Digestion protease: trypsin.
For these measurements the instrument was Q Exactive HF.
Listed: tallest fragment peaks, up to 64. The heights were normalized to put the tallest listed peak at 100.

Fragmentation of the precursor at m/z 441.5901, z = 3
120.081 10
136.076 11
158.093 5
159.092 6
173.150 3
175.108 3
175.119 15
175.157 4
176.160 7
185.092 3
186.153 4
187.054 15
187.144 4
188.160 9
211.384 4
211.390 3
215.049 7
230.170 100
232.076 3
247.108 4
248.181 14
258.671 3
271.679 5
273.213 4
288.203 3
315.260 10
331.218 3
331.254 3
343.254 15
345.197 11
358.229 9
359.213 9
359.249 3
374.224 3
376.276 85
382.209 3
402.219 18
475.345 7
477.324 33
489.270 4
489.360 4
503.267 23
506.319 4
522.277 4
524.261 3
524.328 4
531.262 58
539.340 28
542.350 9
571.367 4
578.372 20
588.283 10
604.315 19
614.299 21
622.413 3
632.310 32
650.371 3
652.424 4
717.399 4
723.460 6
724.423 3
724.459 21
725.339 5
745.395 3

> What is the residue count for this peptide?
Peptide length = 8 residues.

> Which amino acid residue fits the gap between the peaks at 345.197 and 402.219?
The residue mass of glycine (G) is 57.021, which matches the gap of 57.022.

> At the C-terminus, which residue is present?
Lysine, symbol K.

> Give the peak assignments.
376.276 = y1, 477.324 = y2, 578.372 = y3, 345.197 = b1, 402.219 = b2, 531.262 = b3, 632.310 = b4, 745.395 = b5, 359.249 = y1-NH3, 614.299 = b4-H2O, 374.224 = a2, 503.267 = a3, 604.315 = a4, 717.399 = a5, 230.170 = cleaved tag

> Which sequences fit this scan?
(+229.16)-DGETLTTK(+229.16)
Probability correct: 0.99
Also possible: none in contention

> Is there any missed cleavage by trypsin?
Zero.

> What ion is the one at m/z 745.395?
m/z 745.395 corresponds to b5, i.e. the first 5 residues (DGETL), charge 1+.

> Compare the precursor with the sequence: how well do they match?
m/z calculated: 441.5904. Resulting error: -0.8 ppm.

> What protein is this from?
Adrenodoxin, mitochondrial (Fdx1, P46656), residues 79 to 86.